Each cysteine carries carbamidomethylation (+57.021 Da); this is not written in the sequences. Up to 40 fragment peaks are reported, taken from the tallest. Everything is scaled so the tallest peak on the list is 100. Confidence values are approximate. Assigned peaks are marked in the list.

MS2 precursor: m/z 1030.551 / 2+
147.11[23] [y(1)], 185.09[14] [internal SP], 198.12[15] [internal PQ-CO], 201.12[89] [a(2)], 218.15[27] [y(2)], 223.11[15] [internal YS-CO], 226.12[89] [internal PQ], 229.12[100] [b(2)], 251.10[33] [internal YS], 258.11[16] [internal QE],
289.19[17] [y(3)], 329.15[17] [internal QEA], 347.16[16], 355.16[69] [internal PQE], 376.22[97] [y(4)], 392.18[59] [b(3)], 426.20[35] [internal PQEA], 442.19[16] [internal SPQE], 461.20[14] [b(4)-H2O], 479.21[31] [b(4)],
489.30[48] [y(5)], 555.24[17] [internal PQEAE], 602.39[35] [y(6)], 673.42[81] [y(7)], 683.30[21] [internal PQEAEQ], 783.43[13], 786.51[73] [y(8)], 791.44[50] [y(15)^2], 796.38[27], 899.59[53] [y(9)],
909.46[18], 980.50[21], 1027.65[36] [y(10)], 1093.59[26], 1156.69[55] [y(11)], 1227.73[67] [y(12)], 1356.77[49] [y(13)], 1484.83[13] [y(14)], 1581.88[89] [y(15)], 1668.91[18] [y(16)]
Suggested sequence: DLYSPQEAEQLIALISAAK (0.99)
Modifications: none
Elemental formula: C92H150N22O31
Monoisotopic mass: 2059.0837 Da
Bond coverage: 17 of 18
Taxon: Dicentrarchus labrax
Precursor neutral mass: 2059.087 Da
Order not shown by the fragments: D1-L2

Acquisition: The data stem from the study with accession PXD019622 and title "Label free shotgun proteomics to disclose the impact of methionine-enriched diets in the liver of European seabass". Sample species: Dicentrarchus labrax. Conditions of this sample: material: liver; time: 85 days of feeding. Protein digestion was performed with trypsin. Acquisition was done on Q Exactive.